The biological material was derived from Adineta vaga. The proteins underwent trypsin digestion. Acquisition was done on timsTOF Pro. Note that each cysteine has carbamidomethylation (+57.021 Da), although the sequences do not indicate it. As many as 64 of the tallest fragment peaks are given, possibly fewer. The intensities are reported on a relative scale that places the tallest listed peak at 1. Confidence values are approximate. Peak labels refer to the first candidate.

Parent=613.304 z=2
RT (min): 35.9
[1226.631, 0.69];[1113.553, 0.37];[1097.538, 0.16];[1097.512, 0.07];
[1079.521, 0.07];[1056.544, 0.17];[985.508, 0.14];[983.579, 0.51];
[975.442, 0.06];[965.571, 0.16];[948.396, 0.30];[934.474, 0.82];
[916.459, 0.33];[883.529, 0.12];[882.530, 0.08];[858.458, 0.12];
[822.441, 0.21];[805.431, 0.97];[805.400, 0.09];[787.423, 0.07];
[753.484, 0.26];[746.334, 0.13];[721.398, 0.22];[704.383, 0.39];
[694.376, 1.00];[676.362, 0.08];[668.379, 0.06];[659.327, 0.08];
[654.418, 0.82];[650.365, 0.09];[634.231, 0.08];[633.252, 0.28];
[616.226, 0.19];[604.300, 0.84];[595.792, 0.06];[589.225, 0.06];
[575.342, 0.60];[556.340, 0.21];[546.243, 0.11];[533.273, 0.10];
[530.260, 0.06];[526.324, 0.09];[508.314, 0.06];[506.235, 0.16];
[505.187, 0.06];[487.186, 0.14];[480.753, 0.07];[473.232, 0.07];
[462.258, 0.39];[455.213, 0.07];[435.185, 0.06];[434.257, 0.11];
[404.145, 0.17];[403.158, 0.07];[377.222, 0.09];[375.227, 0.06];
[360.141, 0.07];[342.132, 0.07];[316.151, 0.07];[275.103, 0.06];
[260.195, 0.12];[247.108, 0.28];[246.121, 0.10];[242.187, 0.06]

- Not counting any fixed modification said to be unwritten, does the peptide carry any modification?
  The answer is no.

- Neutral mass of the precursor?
  1224.593 Da [(m/z − 1.00728) × 2].

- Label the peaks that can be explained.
  260.195 y2 | 375.227 y3 | 462.258 y4 | 575.342 y5 | 704.383 y6 | 805.431 y7 | 934.474 y8 | 1097.538 y9 | 787.423 y7-H2O | 916.459 y8-H2O | 1079.521 y9-H2O | 275.103 b2-NH3 | 403.158 b3-H2O | 404.145 b3-NH3 | 633.252 b5-H2O | 634.231 b5-NH3 | 746.334 b6-H2O | 948.396 b8-H2O | 604.300 precursor-H2O 2+ | 316.151 int(LSD) | 342.132 int(ETE-H2O) | 360.141 int(ETE)

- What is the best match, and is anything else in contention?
  QYETELSDLK
Estimated probability: 99%
Probably co-isolated: LKTEVPPSLIK (2+, m/z 612.88): 242.187 b2 | 654.418 y6 | 753.484 y7 | 882.530 y8 | 965.571 b9 | 983.579 y9